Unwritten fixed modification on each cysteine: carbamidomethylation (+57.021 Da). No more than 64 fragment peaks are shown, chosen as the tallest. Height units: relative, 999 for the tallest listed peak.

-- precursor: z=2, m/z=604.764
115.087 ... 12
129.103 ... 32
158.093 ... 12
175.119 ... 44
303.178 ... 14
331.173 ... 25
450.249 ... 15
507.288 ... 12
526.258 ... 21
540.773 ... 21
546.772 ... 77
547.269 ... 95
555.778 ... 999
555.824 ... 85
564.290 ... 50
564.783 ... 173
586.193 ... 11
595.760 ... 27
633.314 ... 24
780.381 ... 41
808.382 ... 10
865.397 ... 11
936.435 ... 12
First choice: SSRFS(ph)GGFGAR [confident, 99%]
Molecular formula: C48H74N17O18P | Calculated monoisotopic mass: 1207.5135 Da | Bonds covered: 5 of 10
Identified fragments:
y1-17: 158.093
y1: 175.119
y3: 303.178
b3: 331.173
y4: 450.249
b5-98: 547.269
parent-98(2+): 555.778
y6: 564.290
parent-18(2+): 595.760
y7-98: 633.314
y8-98: 780.381
b8-98: 808.382
b9-98: 865.397
b10-98: 936.435

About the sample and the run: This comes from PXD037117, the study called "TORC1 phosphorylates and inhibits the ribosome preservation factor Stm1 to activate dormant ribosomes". The study's record names Saccharomyces cerevisiae and Homo sapiens. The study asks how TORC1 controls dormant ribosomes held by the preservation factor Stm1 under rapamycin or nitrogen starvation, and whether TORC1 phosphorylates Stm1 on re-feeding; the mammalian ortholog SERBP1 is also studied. Recorded for this sample: extract: phosphopeptides (Fe(III)-IMAC enrichment). Mass spectrometer used: Orbitrap Fusion Lumos.